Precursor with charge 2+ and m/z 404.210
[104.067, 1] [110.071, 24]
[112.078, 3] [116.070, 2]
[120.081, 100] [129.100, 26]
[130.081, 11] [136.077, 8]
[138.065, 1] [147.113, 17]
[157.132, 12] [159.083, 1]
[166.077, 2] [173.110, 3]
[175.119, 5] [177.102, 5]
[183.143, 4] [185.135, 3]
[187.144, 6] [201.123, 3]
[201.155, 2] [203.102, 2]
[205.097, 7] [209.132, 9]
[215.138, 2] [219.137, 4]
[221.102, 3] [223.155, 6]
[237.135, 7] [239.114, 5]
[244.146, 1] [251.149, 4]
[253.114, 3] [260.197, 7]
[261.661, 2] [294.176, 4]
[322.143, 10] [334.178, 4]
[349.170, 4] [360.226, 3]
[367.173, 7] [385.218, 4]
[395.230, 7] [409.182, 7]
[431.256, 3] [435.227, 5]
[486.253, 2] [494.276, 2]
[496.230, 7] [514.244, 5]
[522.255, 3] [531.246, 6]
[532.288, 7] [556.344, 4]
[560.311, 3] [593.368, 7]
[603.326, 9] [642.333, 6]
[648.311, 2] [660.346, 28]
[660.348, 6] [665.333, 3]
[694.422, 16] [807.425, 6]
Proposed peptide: FGAHTFK [99%]
Mods: none
Monoisotopic mass: 806.4075 Da
Explained intensity: 49%
Backbone bonds with an ion: 6 of 6
Neutral mass: 806.405 Da
Peptide ends: one end was not made by the enzyme
Peak labels: immonium H (110.071), immonium F (120.081), y1+ (147.113), a2+ (177.102), b2+ (205.097), HT-H2O internal (221.102), HT internal (239.114), GAHT internal (367.173), y3+ (395.230), b5-H2O+ (496.230), b5+ (514.244), y4+ (532.288), y5+ (603.326), y6-H2O+ (642.333), y6+ (660.346)

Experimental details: The digest was prepared with trypsin.